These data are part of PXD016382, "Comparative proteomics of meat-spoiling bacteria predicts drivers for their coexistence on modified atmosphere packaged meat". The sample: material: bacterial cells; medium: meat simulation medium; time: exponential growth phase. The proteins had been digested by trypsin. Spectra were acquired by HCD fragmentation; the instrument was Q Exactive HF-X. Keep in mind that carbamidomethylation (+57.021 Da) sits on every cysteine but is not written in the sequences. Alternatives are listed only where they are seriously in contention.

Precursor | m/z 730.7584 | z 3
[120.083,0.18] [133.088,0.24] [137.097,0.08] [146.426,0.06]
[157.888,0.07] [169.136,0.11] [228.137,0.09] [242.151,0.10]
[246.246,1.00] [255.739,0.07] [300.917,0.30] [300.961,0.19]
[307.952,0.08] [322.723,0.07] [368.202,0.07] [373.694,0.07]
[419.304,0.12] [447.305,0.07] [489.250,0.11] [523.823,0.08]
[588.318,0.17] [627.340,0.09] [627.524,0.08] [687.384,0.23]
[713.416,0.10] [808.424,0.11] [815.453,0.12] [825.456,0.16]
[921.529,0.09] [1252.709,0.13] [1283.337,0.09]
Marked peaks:
687.384	y(6)
588.318	y(5)
825.456	b(7)
1252.709	y(11)
815.453	y(7)
489.250	y(4)
808.424	b(7)-NH3
228.137	b(2)
921.529	b(8)-NH3
Suggested sequence: INNIQEILPVLQQVVEQGR
How sure: 90%
Lower-ranked matches: none
Molecular formula: C96H164N28O30
Calculated mass: 2189.2168 Da
Matched intensity: 27%
Bond coverage: 7 of 18
Observed mass: 2189.253 Da